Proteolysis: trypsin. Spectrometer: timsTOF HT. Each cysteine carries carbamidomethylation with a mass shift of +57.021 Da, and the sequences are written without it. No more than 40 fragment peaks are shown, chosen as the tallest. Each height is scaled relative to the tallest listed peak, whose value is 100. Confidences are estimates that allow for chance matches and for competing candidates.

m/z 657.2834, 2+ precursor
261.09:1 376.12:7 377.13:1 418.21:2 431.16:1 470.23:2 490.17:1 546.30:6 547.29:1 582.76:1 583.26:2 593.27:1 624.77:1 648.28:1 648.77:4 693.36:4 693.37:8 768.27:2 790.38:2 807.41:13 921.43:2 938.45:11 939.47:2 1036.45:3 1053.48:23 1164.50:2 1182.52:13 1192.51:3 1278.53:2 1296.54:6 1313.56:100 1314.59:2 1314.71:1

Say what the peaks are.
y3 at 418.21, y4 at 546.30, y5 at 693.37, y6 at 807.41, y7 at 938.45, y8 at 1053.48, y9 at 1182.52, b3 at 376.12, b6 at 768.27, y6-NH3 at 790.38, y7-NH3 at 921.43, y8-NH3 at 1036.45, y9-H2O²⁺ at 582.76, prec-H2O²⁺ at 648.28, prec-NH3²⁺ at 648.77, prec at 1313.56, y9-H2O²⁺ 13C at 583.26

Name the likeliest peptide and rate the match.
MEDMNFKNER
Probability correct: 99%

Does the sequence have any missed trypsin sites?
1, after K7.

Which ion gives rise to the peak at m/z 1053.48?
The peak at m/z 1053.48 is y8: the last 8 residues (DMNFKNER), charge 1+.

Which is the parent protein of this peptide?
HIT family protein (D1632_04690, A0A3M7LCQ4), residues 102 to 111 (not unique: other genes encoding it, 1).

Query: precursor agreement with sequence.
The error is -1.3 ppm relative to the theoretical m/z of 657.2843.